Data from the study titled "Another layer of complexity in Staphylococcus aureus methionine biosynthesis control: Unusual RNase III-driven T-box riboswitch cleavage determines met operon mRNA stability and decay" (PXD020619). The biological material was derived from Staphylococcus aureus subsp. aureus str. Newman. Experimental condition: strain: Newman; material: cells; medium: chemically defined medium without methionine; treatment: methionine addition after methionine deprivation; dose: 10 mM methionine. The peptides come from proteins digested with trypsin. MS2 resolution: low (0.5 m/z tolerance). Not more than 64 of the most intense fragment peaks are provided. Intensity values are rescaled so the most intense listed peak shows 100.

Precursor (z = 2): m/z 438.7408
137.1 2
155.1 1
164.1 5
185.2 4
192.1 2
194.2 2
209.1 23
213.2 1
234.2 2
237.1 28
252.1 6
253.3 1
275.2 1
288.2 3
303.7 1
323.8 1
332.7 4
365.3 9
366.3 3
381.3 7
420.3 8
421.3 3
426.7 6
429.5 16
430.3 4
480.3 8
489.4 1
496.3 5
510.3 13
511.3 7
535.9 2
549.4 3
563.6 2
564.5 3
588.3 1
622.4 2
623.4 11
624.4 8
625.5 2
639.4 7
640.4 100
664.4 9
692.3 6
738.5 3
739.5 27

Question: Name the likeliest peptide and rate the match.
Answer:
#1 HVC(cam)VPVR(+10) [99%]

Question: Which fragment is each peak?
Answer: 185.2 -> y1; 381.3 -> y3; 480.3 -> y4; 640.4 -> y5; 739.5 -> y6; 237.1 -> b2; 496.3 -> b4; 692.3 -> b6; 623.4 -> y5-17; 209.1 -> a2; 664.4 -> a6